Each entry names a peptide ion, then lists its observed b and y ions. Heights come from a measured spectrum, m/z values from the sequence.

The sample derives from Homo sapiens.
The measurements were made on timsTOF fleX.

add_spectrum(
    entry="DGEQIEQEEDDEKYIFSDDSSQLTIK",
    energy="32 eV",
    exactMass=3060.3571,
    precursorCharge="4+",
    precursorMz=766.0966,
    peaks=[(388.729, 7012, "y7 2+"), (430.157, 3552, "b4"), (543.241, 9067, "b5"), (602.387, 5142, "y5"), (620.806, 8691, "y11 2+"), (672.284, 9907, "b6"), (689.419, 2056, "y6"), (776.451, 8130, "y7"), (800.342, 4299, "b7"), (887.449, 6260, "y15 2+"), (891.478, 4392, "y8"), (929.385, 3738, "b8"), (984.921, 9722, "b16 2+"), (1006.505, 4207, "y9"), (1058.427, 4111, "b9"), (1066.997, 6167, "y18 2+"), (1085.950, 6543, "b18 2+"), (1093.537, 4580, "y10"), (1131.518, 10000, "y19 2+"), (1240.606, 4580, "y11")]
)

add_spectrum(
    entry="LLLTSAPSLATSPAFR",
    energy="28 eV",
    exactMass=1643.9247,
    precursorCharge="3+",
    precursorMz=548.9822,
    peaks=[(227.175, 3333, "b2"), (340.259, 2637, "b3"), (393.224, 1941, "y3"), (441.307, 2197, "b4"), (490.277, 10000, "y4"), (523.785, 4651, "y10 2+"), (528.339, 1611, "b5"), (577.309, 4138, "y5"), (599.376, 989, "b6"), (653.344, 3662, "y13 2+"), (678.357, 3809, "y6"), (709.886, 5093, "y14 2+"), (749.394, 3149, "y7"), (783.461, 2783, "b8"), (862.478, 3076, "y8"), (896.545, 1575, "b9"), (949.510, 1831, "y9"), (967.582, 2454, "b10"), (1046.563, 2747, "y10")]
)

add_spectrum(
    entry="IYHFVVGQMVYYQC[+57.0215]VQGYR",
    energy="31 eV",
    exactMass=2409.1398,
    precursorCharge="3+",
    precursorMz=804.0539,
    peaks=[(395.204, 2607, "y3"), (414.214, 4788, "b3"), (455.714, 2181, "y7 2+"), (472.753, 5850, "b8 2+"), (523.262, 2712, "y4"), (537.245, 5903, "y8 2+"), (538.273, 10000, "b9 2+"), (561.282, 3831, "b4"), (587.807, 6436, "b10 2+"), (618.777, 8193, "y9 2+"), (622.331, 3352, "y5"), (660.350, 4363, "b5"), (668.311, 5264, "y10 2+"), (669.339, 5532, "b11 2+"), (750.871, 3723, "b12 2+"), (759.419, 2712, "b6"), (782.361, 7446, "y6"), (797.861, 2500, "y12 2+"), (814.900, 6226, "b13 2+"), (826.371, 4521, "y13 2+"), (894.915, 3831, "b14 2+"), (910.420, 5796, "y7"), (944.450, 6064, "b15 2+"), (944.499, 3245, "b8"), (1008.479, 2979, "b16 2+"), (1036.990, 3352, "b17 2+"), (1073.483, 3403, "y8"), (1075.539, 7661, "b9"), (1118.521, 4946, "b18 2+"), (1174.608, 3618, "b10"), (1236.547, 1489, "y9"), (1335.615, 2074, "y10"), (1337.671, 1489, "b11")]
)

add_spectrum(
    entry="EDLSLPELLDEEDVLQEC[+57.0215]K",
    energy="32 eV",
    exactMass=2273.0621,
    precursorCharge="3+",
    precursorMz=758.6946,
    peaks=[(436.186, 5000, "y3"), (445.193, 10000, "b4"), (677.329, 4890, "y5"), (776.397, 6196, "y6"), (784.372, 2283, "b7"), (891.424, 2935, "y7"), (1020.467, 7280, "y8"), (1498.680, 4021, "b13")]
)

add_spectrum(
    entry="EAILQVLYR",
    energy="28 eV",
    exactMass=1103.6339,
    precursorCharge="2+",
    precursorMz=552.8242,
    peaks=[(451.266, 5903, "y3"), (550.335, 2952, "y4"), (678.393, 10000, "y5"), (767.466, 3525, "b7"), (791.477, 8687, "y6"), (904.561, 4836, "y7"), (975.599, 4343, "y8")]
)

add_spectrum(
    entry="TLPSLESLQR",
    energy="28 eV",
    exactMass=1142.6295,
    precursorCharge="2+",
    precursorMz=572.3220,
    peaks=[(399.224, 7998, "b4"), (503.294, 10000, "y4"), (632.336, 8999, "y5"), (745.420, 9502, "y6"), (832.452, 7373, "y7"), (929.505, 7251, "y8")]
)

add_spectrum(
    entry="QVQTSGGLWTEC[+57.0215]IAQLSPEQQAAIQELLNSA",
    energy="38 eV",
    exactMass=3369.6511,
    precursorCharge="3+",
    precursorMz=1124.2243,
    peaks=[(517.298, 8432, "y5"), (544.273, 10000, "b5"), (774.399, 4095, "y7"), (887.483, 8553, "y8"), (957.479, 5781, "b9"), (1029.557, 4818, "y10")]
)

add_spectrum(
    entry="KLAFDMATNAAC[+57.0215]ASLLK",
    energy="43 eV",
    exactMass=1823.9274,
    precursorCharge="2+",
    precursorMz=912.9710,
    peaks=[(313.223, 4080, "b3"), (373.281, 3882, "y3"), (460.313, 3157, "y4"), (575.319, 658, "b5"), (691.381, 4407, "y6"), (706.359, 1578, "b6"), (762.418, 10000, "y7"), (777.396, 1710, "b7"), (833.455, 5132, "y8"), (947.498, 2566, "y9"), (1048.546, 7041, "y10"), (1063.524, 921, "b10"), (1134.561, 724, "b11"), (1250.623, 789, "y12")]
)

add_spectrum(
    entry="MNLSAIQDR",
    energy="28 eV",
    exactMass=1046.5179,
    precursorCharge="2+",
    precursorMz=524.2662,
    peaks=[(246.091, 2494, "b2"), (290.146, 2627, "y2"), (359.175, 1581, "b3"), (418.204, 1737, "y3"), (446.207, 1136, "b4"), (517.244, 1670, "b5"), (531.289, 1826, "y4"), (602.326, 1359, "y5"), (630.328, 512, "b6"), (689.358, 10000, "y6"), (802.442, 4500, "y7"), (916.485, 1893, "y8")]
)

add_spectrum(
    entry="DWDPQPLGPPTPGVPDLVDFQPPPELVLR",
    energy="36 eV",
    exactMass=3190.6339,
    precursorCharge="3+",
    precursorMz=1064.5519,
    peaks=[(460.782, 4346, "y8 2+"), (500.355, 2045, "y4"), (598.345, 2365, "y10 2+"), (642.252, 2236, "b5"), (739.305, 1182, "b6"), (823.504, 1949, "y7"), (852.389, 1757, "b7"), (867.975, 2428, "y15 2+"), (909.410, 1949, "b8"), (917.509, 2428, "y16 2+"), (920.556, 10000, "y8"), (994.546, 1917, "y18 2+"), (1048.615, 2300, "y9"), (1142.123, 1757, "y21 2+"), (1170.634, 2428, "y22 2+"), (1204.563, 639, "b11"), (1275.702, 1630, "y24 2+"), (1310.710, 1565, "y11"), (1358.638, 2173, "b13"), (1457.706, 2556, "b14")]
)

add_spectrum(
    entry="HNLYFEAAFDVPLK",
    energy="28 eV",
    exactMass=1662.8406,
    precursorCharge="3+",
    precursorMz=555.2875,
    peaks=[(252.109, 1959, "b2"), (357.250, 2081, "y3"), (359.710, 3999, "y6 2+"), (365.193, 2979, "b3"), (402.687, 3713, "b6 2+"), (456.318, 2776, "y4"), (528.257, 5142, "b4"), (571.345, 6655, "y5"), (675.325, 3062, "b5"), (718.413, 6855, "y6"), (789.451, 4734, "y7"), (804.367, 10000, "b6"), (860.488, 1592, "y8"), (875.405, 3389, "b7"), (946.442, 1919, "b8"), (989.530, 2000, "y9"), (1208.537, 1021, "b10")]
)

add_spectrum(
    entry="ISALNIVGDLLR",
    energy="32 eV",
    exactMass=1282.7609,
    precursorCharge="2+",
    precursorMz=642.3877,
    peaks=[(499.287, 2761, "b5"), (573.336, 1791, "y5"), (672.404, 10000, "y6"), (711.440, 3508, "b7"), (785.488, 4104, "y7"), (899.531, 821, "y8"), (1012.615, 5894, "y9")]
)

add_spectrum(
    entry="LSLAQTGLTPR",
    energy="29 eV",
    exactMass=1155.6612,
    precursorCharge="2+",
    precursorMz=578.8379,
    peaks=[(373.219, 9873, "y3"), (543.325, 10000, "y5"), (644.373, 6123, "y6"), (772.431, 6377, "y7"), (843.468, 7124, "y8"), (956.552, 5625, "y9"), (1043.584, 8125, "y10")]
)

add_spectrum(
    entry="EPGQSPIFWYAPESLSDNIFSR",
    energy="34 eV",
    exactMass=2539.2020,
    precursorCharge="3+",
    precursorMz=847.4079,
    peaks=[(227.103, 4172, "b2"), (262.151, 2822, "y2"), (409.219, 6934, "y3"), (499.215, 3130, "b5"), (522.303, 4846, "y4"), (632.812, 9326, "y11 2+"), (636.346, 5645, "y5"), (668.331, 10000, "y12 2+"), (709.352, 2025, "b7"), (749.862, 3987, "y13 2+"), (751.373, 8711, "y6"), (838.405, 8652, "y7"), (842.902, 7241, "y14 2+"), (856.420, 4111, "b8"), (951.489, 3191, "y8"), (1038.521, 4541, "y9"), (1042.499, 7178, "b9"), (1167.564, 6011, "y10"), (1205.563, 3496, "b10"), (1264.617, 6074, "y11"), (1276.600, 3804, "b11"), (1335.654, 2332, "y12"), (1498.717, 6260, "y13")]
)